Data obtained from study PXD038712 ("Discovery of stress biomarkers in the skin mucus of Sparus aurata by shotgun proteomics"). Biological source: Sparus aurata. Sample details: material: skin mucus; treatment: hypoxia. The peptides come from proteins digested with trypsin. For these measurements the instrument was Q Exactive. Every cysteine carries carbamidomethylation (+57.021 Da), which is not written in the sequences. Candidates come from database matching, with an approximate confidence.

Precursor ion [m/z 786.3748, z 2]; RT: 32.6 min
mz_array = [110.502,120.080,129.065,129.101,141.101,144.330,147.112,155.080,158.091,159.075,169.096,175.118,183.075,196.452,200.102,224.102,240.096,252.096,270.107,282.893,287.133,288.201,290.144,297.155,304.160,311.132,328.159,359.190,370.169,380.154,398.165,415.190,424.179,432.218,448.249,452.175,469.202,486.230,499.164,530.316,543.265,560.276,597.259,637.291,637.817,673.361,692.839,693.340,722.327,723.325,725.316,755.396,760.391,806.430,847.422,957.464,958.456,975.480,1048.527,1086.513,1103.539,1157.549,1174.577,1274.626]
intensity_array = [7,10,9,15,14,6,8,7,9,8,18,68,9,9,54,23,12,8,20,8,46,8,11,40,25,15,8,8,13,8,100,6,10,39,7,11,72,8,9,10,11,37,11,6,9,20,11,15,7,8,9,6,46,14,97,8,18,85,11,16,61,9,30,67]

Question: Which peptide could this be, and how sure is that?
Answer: [-17.0265]-QSAQAQQSSLQQER
Confidence: 99%
Also possible: none close

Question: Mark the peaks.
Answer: 175.118 is y1+; 304.160 is y2+; 432.218 is y3+; 560.276 is y4+; 673.361 is y5+; 760.391 is y6+; 847.422 is y7+; 975.480 is y8+; 1103.539 is y9+; 1174.577 is y10+; 270.107 is b3+; 398.165 is b4+; 469.202 is b5+; 597.259 is b6+; 725.316 is b7+; 158.091 is y1-NH3+; 287.133 is y2-NH3+; 415.190 is y3-NH3+; 957.464 is y8-H2O+; 958.456 is y8-NH3+; 1086.513 is y9-NH3+; 543.265 is y9-H2O++; 1157.549 is y10-NH3+; 252.096 is b3-H2O+; 380.154 is b4-H2O+; 452.175 is b5-NH3+; 370.169 is a4+; 159.075 is internal-SA; 200.102 is internal-AQ; 328.159 is internal-QAQ

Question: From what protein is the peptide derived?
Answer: Huntingtin-interacting protein 1-related protein (HIP1R, A0A671UVC0), residues 586 to 599.

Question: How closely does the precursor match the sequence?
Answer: m/z calculated: 786.3741. Resulting error: +0.9 ppm.

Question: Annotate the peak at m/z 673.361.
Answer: m/z 673.361: y5+, the last 5 residues (LQQER), charge 1+.